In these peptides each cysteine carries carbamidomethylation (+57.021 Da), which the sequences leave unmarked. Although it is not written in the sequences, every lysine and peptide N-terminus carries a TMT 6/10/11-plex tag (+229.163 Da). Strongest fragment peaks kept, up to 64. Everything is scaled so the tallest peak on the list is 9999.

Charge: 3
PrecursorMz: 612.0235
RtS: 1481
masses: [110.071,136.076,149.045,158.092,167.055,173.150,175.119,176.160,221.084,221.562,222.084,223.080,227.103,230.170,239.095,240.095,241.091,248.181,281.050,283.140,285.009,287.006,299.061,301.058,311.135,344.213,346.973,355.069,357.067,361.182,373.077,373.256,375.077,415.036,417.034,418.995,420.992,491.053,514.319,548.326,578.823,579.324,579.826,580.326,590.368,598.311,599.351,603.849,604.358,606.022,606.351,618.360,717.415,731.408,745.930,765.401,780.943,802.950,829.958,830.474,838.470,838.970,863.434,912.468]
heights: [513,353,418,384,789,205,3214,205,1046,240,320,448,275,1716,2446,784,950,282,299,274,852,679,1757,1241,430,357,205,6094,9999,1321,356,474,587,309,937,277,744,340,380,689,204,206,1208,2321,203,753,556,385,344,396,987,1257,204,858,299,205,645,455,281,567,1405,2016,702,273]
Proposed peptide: NGLYNSKPEVVR (prob. 0.99)
Elemental formula: C76[13C]8H138N20[15N]2O23 | Precursor mass error: -1.5 ppm | Explained intensity: 21% | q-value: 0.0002 | Taxon: Oceanidesulfovibrio marinus | Neutral mass: 1833.049 Da | Order taken from the database: Y4-K7, P8-E9
Fragment annotation: 136.076 (imm. Y), 158.092 (y1-NH3+), 175.119 (y1+), 230.170 (whole tag), 344.213 (b1+), 373.256 (y3+), 514.319 (b3+), 599.351 (y5+), 606.022 (parent-H2O+++), 606.351 (parent-NH3+++), 618.360 (b7++), 717.415 (y10++), 731.408 (b9++), 745.930 (y11++), 780.943 (b10++), 830.474 (b11++)

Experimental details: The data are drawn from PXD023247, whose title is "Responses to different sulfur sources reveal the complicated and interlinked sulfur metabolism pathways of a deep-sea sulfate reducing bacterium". Sample source (organism): Oceanidesulfovibrio marinus. Recorded for this sample: run type: fraction series; strain: CS1; material: cells. Digested with trypsin. These are HCD spectra acquired on Q Exactive Plus.